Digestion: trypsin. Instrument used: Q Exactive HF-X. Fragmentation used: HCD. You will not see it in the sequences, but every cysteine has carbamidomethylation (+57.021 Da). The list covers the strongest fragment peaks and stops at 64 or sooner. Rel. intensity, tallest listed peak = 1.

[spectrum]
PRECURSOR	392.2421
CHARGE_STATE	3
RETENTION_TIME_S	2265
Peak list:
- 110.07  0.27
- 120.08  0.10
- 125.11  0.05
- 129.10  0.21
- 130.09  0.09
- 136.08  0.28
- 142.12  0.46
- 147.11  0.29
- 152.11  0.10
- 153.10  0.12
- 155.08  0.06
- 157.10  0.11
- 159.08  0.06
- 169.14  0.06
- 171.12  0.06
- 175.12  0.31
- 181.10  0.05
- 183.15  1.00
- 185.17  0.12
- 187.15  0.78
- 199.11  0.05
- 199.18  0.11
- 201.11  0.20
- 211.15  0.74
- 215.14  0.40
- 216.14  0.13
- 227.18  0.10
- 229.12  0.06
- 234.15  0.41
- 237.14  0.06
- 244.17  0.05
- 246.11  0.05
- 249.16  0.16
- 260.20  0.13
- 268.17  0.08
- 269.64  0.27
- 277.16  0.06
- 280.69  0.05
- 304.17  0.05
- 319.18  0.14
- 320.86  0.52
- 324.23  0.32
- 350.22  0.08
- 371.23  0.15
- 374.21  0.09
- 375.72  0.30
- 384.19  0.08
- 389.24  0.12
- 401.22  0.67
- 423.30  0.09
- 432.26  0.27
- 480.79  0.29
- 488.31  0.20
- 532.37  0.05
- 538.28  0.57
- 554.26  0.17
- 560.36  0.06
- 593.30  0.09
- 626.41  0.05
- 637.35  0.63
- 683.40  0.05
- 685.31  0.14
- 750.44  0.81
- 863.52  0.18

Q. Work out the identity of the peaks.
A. y1 +R 175.12 | y2 +E 304.17 | y3 +P 401.22 | y4 +H 538.28 | y4^2 269.64 | y5 +V 637.35 | y5^2 319.18 | y6 +I 750.44 | y6^2 375.72 | y7 +I 863.52 | y7^2 432.26 | y8^2 +P 480.79 | y8^3 320.86 | b2 +IT 215.14 | y3-NH3 384.19 | a2 187.15 | int TP-CO 171.12 | int TP-H2O 181.10 | int PI-CO 183.15 | int TP 199.11 | int II-CO 199.18 | int PI 211.15 | int II 227.18 | int VH 237.14 | int PII 324.23 | int IVH 350.22 | int PIIV 423.30 | int PIIVH 560.36 | imm(H) 110.07

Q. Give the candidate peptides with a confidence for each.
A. ITPIIVHPER (very strong)